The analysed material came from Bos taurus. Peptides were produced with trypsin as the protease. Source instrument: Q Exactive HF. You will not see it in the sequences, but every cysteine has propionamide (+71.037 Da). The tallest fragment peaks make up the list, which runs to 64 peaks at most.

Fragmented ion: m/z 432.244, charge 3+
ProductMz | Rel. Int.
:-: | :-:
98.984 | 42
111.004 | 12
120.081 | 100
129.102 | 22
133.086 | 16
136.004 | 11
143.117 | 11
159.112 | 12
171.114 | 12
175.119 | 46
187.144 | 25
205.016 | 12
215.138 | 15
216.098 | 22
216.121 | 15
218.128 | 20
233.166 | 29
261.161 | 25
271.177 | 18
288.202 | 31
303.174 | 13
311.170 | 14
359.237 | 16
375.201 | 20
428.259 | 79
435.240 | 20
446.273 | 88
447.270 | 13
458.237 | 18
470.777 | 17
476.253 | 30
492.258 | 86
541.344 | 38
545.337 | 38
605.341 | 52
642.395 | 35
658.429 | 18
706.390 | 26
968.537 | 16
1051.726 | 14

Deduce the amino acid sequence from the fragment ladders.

In neutral form, the 3+ precursor at m/z 432.244 has a mass of 1293.710 Da.

y series, read from the C-terminus, starting from water plus a proton (19.018):
y1 175.119: +156.101 = R
y2 288.202: +113.083 = L/I
y3 435.240: +147.038 = M(+15.99)
y4 492.258: +57.018 = G
y5 605.341: +113.083 = L/I
y6 706.390: +101.049 = T
What is left from the last y ion to MH+: 588.33 = a gap that this step does not resolve

Start at 1.007 (a proton) and follow the b series from the N-terminus:
b2 261.161: +260.154 = maybe F + L/I; order not shown
b3 375.201: +114.040 = N
b4 476.253: +101.052 = T

Between the cleavages of b 476.253 and y 706.390, by the precursor mass: 113.08 = L/I

That gives {260.154}NTLTLGM[Oxidation]LR; these steps do not settle the rest. L is written for L/I.

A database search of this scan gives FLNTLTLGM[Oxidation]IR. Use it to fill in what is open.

260.154 Da is FL, whose residues add up to 260.152.
Total: 1293.711 Da calculated, 1293.710 Da from the precursor.

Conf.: high
Peaks accounted for:
* 120.08 = F immonium
* 143.12 = int. LG-CO
* 171.11 = int. LG
* 175.12 = y1
* 187.14 = int. TL-CO
* 215.14 = int. TL
* 216.10 = int. NT
* 233.17 = a2
* 261.16 = b2
* 271.18 = y2-NH3
* 288.20 = y2
* 303.17 = y5²⁺
* 375.20 = b3
* 428.26 = y4-CH4SO
* 435.24 = y3
* 458.24 = b4-H2O
* 476.25 = b4
* 492.26 = y4
* 541.34 = y5-CH4SO
* 605.34 = y5
* 642.40 = y6-CH4SO
* 706.39 = y6